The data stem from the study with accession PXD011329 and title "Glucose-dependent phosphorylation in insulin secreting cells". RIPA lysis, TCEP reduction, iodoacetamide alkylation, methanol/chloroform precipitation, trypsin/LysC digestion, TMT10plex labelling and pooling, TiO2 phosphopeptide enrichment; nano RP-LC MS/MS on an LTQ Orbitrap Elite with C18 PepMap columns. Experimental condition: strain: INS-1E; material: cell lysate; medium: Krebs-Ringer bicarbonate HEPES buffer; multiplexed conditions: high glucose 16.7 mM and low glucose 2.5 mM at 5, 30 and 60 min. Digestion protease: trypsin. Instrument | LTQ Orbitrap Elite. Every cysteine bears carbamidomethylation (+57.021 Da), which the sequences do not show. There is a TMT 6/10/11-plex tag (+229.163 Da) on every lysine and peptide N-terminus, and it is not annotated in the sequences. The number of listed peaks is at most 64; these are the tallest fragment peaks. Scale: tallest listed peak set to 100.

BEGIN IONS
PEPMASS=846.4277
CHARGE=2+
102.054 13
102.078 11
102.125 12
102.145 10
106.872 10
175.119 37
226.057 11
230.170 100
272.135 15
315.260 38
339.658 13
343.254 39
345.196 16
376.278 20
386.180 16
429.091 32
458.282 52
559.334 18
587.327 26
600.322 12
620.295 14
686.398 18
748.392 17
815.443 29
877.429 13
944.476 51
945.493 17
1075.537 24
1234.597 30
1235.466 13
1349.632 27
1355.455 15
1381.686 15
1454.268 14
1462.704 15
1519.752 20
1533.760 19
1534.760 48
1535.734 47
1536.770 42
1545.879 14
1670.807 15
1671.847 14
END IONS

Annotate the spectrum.
whole tag (230.170), b2 (458.282), b6 (944.476), b1 (343.254), a1 (315.260), y1 (175.119), y10 (1234.597), b5 (815.443), y11 (1349.632), b3 (587.327), b7 (1075.537), b4 (686.398), a3 (559.334), y6 (748.392), y3-17 (386.180), y2-17 (272.135), y7 (877.429), immonium E (102.054), y5-17 (600.322)

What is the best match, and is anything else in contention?
IDEVEEMLTNNR (99%)